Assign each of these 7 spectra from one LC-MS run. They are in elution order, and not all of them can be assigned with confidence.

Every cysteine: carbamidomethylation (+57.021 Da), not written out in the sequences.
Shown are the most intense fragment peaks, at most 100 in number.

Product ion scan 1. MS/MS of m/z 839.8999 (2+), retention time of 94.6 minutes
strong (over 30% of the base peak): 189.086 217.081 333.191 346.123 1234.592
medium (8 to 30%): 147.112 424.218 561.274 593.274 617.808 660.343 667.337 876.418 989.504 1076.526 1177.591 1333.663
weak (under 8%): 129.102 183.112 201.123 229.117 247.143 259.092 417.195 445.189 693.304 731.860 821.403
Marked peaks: {"y1": 147.11, "y3": 424.22, "y4": 561.27, "y5": 660.34, "y7": 876.42, "y8": 989.50, "y9": 1076.53, "y10": 1177.59, "y11": 1234.59, "y11²⁺": 617.81, "y12": 1333.66, "y12²⁺": 667.34, "y13²⁺": 731.86, "b2": 217.08, "b3": 346.12, "b4": 445.19, "y1-H2O": 129.10, "a2": 189.09, "a4": 417.20, "internal SL-H2O": 183.11, "internal SL": 201.12, "internal EV": 229.12, "internal EE": 259.09}
Peptide candidates: {"SEEVGTSLSEVHNYK": 0.99}
Modifications: none
Matched intensity: 83%
Protein match: Spectrin beta chain (TRIADDRAFT_32414, B3SAT8)

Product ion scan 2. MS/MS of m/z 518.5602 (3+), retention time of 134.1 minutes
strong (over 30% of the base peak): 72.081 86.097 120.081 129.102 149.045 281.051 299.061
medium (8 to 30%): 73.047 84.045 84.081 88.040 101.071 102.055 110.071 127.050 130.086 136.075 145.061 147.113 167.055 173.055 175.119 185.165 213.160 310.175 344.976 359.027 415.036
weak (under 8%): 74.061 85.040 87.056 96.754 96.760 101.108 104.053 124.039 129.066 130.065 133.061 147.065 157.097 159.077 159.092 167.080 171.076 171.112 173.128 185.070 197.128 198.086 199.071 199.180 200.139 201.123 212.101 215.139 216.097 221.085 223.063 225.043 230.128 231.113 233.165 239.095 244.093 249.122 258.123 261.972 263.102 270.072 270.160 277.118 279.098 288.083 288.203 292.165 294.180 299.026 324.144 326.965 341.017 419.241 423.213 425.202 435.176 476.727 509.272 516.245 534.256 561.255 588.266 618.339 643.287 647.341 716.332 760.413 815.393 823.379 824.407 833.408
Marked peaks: {"y1": 147.11, "y1²⁺": 74.06, "y2": 310.18, "y3": 425.20, "y4": 588.27, "y5": 716.33, "y6": 815.39, "y7²⁺": 476.73, "b2": 173.06, "b3": 288.08, "y1-H2O": 129.10, "y1-NH3": 130.09, "y2-H2O": 292.17, "y8-NH3²⁺": 561.26, "b3-H2O": 270.07, "a1": 88.04, "a2": 145.06, "internal WHV": 423.21, "imm V": 72.08, "imm Q-NH3": 84.05, "imm K-NH3": 84.08, "imm Q": 101.07, "imm K": 101.11, "imm H": 110.07, "imm Y": 136.08, "imm W": 159.09}
Peptide candidates: {"DGDQWHVQYDYK": 0.99}
Modifications: none
Matched intensity: 32%
Protein match: Uncharacterized protein (TRIADDRAFT_62513, B3SE08)

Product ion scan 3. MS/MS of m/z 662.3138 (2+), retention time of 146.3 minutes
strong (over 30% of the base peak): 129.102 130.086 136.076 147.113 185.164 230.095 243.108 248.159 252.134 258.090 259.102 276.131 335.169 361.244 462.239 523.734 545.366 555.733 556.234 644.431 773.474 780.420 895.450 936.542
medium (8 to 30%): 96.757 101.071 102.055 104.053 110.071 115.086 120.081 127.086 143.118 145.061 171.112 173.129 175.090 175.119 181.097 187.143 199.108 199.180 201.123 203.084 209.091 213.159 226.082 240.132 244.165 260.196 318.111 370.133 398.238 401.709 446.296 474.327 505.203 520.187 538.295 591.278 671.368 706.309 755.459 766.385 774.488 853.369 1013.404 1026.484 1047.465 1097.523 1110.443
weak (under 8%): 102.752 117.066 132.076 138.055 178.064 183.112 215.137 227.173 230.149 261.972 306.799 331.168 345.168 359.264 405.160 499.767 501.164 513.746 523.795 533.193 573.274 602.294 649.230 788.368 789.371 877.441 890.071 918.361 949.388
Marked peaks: {"y1": 147.11, "y4": 462.24, "y5": 591.28, "y6": 706.31, "y7": 853.37, "y8": 1013.40, "y9": 1110.44, "y9²⁺": 555.73, "b2": 213.16, "y1-H2O": 129.10, "y1-NH3": 130.09, "y2-CH4SO": 230.15, "y4-CH4SO": 398.24, "y5-H2O": 573.27, "y7-CH4SO": 789.37, "y9-CH4SO²⁺": 523.73, "a2": 185.16, "internal PCF": 405.16, "internal PCFD": 520.19, "internal PCFDE": 649.23, "imm E": 102.06, "imm M": 104.05, "imm F": 120.08, "y9²⁺+i": 556.23}
Peptide candidates: {"VLPCFDEPAM(ox)K at M+1": 0.65, "EPAMDGGGYSVLK": 0.25}
The fragments do not clearly separate these candidates.
Likely interfering peptide: SGNQYEVAIITK [z=2] - b2 145.06, y2 248.16, b3 259.10, y3 361.24, y4 474.33, y5 545.37, y6 644.43, y7 773.47, y8 936.54

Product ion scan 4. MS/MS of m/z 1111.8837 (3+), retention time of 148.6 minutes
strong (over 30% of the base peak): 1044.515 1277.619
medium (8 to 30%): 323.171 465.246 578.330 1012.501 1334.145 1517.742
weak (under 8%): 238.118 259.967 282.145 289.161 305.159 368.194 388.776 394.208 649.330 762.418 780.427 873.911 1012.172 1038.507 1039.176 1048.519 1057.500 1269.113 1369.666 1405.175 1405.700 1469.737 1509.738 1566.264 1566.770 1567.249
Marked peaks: {"y2": 289.16, "y14²⁺": 873.91, "y17²⁺": 1057.50, "y21²⁺": 1277.62, "y22²⁺": 1334.15, "y23²⁺": 1369.67, "y24²⁺": 1405.18, "y26²⁺": 1517.74, "y27²⁺": 1566.26, "y27³⁺": 1044.52, "b8": 780.43, "y17-H2O²⁺": 1048.52, "y21-NH3²⁺": 1269.11, "b3-H2O": 282.15, "b7-H2O": 649.33, "b8-H2O": 762.42, "internal PPQ": 323.17, "internal PQAA": 368.19, "internal PPQA": 394.21, "internal PPQAA": 465.25, "internal PPQAAI": 578.33, "y27²⁺+i": 1566.77}
Peptide candidates: {"TTPPQAAIPSQQPNRPPQQQPQQFSYENR": 0.90}
Modifications: none
Matched intensity: 86%
Protein match: Protein transport protein SEC23 (TRIADDRAFT_51161, B3SCN7)

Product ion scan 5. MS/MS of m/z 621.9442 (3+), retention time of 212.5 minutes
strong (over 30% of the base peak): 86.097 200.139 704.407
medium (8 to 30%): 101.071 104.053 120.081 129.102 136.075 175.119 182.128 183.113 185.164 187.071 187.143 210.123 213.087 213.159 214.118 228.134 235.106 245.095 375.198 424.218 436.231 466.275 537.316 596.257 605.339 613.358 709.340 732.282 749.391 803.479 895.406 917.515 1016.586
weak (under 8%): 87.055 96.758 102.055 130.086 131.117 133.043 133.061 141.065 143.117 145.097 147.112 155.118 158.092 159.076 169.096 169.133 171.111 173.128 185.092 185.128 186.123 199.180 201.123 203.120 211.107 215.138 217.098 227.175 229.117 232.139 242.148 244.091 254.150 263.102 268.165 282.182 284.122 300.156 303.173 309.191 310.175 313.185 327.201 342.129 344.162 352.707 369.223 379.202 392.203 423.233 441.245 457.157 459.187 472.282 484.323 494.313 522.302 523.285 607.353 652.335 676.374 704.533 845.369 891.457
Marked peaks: {"y1": 175.12, "y2": 232.14, "y3": 379.20, "y4": 436.23, "y5": 596.26, "y6": 709.34, "y8": 895.41, "b2": 229.12, "y1-NH3": 158.09, "b2-H2O": 211.11, "a2": 201.12, "internal GVG": 214.12, "internal GEL": 300.16, "internal PDE": 342.13, "internal PDED": 457.16, "imm L/I": 86.10, "imm Q": 101.07, "imm E": 102.06, "imm F": 120.08, "imm C(cam)": 133.04}
Peptide candidates: {"IDQPDEDGVGELCGFGR": 0.99}
Modifications: only the fixed ones
Matched intensity: 29%
Protein match: long-chain-fatty-acid--CoA ligase (TRIADDRAFT_49993, B3RRR3)
Likely interfering peptide: QVVNVPSFVVR [z=2] - b2 228.13, b3 327.20, b4 441.25, y5 607.35, y6 704.41, y8 917.52, y9 1016.59

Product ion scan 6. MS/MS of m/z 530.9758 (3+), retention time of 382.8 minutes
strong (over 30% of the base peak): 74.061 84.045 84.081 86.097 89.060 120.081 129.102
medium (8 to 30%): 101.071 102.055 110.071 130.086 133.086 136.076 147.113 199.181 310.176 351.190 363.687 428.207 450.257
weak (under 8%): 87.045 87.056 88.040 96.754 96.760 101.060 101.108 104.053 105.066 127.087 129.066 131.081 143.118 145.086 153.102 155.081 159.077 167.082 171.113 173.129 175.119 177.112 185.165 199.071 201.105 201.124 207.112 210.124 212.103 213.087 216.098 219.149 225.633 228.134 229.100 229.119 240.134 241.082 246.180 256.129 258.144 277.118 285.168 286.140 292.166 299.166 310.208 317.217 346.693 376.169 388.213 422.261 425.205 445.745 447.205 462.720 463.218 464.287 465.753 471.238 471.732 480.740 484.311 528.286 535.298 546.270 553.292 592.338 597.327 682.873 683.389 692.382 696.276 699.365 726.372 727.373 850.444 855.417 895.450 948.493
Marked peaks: {"y1": 147.11, "y1²⁺": 74.06, "y2": 310.18, "y3": 425.21, "y4": 553.29, "y8": 895.45, "y12²⁺": 682.87, "b4": 484.31, "y1-H2O": 129.10, "y1-NH3": 130.09, "y2-H2O": 292.17, "a2": 199.18, "internal IGD": 286.14, "imm E-H2O": 84.05, "imm K-NH3": 84.08, "imm L/I": 86.10, "imm D": 88.04, "imm K": 101.11, "imm E": 102.06, "imm Y": 136.08}
Peptide candidates: {"LIKEVIGDAVKDYK": 0.98}
Modifications: none
Matched intensity: 49%
Protein match: V-type proton ATPase subunit E (TRIADDRAFT_63784, B3RT30)

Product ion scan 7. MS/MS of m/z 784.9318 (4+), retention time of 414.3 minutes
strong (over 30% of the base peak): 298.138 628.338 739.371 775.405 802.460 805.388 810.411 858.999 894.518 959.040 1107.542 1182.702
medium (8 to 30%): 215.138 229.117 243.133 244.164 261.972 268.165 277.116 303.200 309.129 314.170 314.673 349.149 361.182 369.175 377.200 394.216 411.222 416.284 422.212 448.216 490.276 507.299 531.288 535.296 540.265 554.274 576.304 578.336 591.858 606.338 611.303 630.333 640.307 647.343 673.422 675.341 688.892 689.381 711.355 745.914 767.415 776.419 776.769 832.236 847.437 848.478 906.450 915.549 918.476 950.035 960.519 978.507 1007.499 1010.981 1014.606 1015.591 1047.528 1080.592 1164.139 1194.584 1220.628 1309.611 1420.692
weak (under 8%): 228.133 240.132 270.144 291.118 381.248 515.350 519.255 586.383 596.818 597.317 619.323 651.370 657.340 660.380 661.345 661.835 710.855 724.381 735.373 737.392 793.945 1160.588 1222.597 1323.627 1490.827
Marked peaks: {"y3": 303.20, "y4": 416.28, "y5": 515.35, "y6": 586.38, "y7": 673.42, "y8": 802.46, "y9": 915.55, "y10": 1014.61, "y12": 1182.70, "y12²⁺": 591.86, "y13²⁺": 660.38, "y14²⁺": 688.89, "y15": 1490.83, "y15²⁺": 745.91, "y17²⁺": 859.00, "y18²⁺": 894.52, "y19²⁺": 959.04, "y20²⁺": 1015.59, "y23²⁺": 1164.14, "y23³⁺": 776.42, "b5": 640.31, "b6": 739.37, "b7": 810.41, "b9": 978.51, "b10": 1107.54, "b10²⁺": 554.27, "b11": 1220.63, "b12²⁺": 675.34, "b13": 1420.69, "b13²⁺": 710.86, "y13-H2O²⁺": 651.37, "y15-NH3²⁺": 737.39, "y16-NH3²⁺": 793.95, "y19-H2O²⁺": 950.04, "b6-H2O²⁺": 361.18, "internal EL-CO": 215.14, "internal QV": 228.13, "internal APA": 240.13, "internal EL": 243.13, "internal VAP": 268.17, "internal PAE": 298.14, "internal NGH": 309.13, "internal AEL": 314.17, "internal GYQ": 349.15, "internal APAE": 369.18, "internal PAVL": 381.25, "internal PAEL": 411.22, "internal LNGH": 422.21, "internal GYQV": 448.22, "internal PAELE": 540.27, "internal PAVLES": 597.32, "internal PAELEA": 611.30}
Peptide candidates: {"YKGYQVAPAELEAILNGHPAVLESAVIGVK": 0.99}
Modifications: none
Matched intensity: 62%
Protein match: 4-coumarate--CoA ligase (TRIADDRAFT_37979, B3S1W0)

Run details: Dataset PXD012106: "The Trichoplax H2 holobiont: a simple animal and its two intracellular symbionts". The sample originates from Trichoplax sp. H2. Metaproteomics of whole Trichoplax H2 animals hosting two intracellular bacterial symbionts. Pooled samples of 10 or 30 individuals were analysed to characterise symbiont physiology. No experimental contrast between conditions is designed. FASP digestion of pooled Trichoplax (10 or 30 animals), 0.8-3 ug peptide, nanoLC 75 cm C18 column with 460 min gradient, Q Exactive Plus. Conditions of this sample: material: whole animals. For digestion, trypsin was used. Fragmentation | HCD.